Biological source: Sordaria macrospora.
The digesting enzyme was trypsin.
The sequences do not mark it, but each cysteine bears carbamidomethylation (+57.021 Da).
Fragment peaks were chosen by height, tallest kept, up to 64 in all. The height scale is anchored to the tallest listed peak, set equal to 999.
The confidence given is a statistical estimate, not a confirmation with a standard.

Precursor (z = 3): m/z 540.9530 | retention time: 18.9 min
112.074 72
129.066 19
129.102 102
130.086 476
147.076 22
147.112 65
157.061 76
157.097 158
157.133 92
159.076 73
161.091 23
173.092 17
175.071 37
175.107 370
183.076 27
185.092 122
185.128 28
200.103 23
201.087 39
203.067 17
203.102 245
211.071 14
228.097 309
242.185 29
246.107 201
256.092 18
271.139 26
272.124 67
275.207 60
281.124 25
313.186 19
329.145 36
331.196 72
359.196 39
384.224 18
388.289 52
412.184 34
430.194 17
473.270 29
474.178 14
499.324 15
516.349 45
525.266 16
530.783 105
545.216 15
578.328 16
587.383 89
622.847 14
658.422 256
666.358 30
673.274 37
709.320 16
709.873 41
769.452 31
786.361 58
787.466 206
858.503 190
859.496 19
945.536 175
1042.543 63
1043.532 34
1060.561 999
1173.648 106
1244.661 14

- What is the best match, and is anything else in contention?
  TTSSAIN(+0.98)SAEAAQLKK
Assignment confidence: 99%

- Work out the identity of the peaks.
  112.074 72 ?
129.066 19 ?
129.102 102 y1-H2O
130.086 476 y1-NH3
147.076 22 int(SS-CO)
147.112 65 y1
157.061 76 int(SS-H2O)
157.097 158 ?
157.133 92 int(AI-CO)
159.076 73 int(SA)
161.091 23 ?
173.092 17 int(AE-CO)
175.071 37 int(SS)
175.107 370 a2
183.076 27 int(AE-H2O)
185.092 122 b2-H2O
185.128 28 int(AI)
200.103 23 int(AQ)
201.087 39 int(AE)
203.067 17 int(N(+0.98)S)
203.102 245 b2
211.071 14 ?
228.097 309 int(SSA-H2O)
242.185 29 int(LK)
246.107 201 int(SSA)
256.092 18 ?
271.139 26 int(AAQ)
272.124 67 b3-H2O
275.207 60 y2
281.124 25 ?
313.186 19 int(AQL)
329.145 36 ?
331.196 72 ?
359.196 39 ?
384.224 18 int(AAQL)
388.289 52 y3
412.184 34 ?
430.194 17 b5-H2O
473.270 29 y9++
474.178 14 ?
499.324 15 y4-NH3
516.349 45 y4
525.266 16 ?
530.783 105 y10++
545.216 15 ?
578.328 16 y11-H2O++
587.383 89 y5
622.847 14 y12++
658.422 256 y6
666.358 30 y13++
673.274 37 ?
709.320 16 ?
709.873 41 y14++
769.452 31 y7-H2O
786.361 58 ?
787.466 206 y7
858.503 190 y8
859.496 19 ?
945.536 175 y9
1042.543 63 y10-H2O
1043.532 34 y10-NH3
1060.561 999 y10
1173.648 106 y11
1244.661 14 ?

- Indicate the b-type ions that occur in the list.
  b2.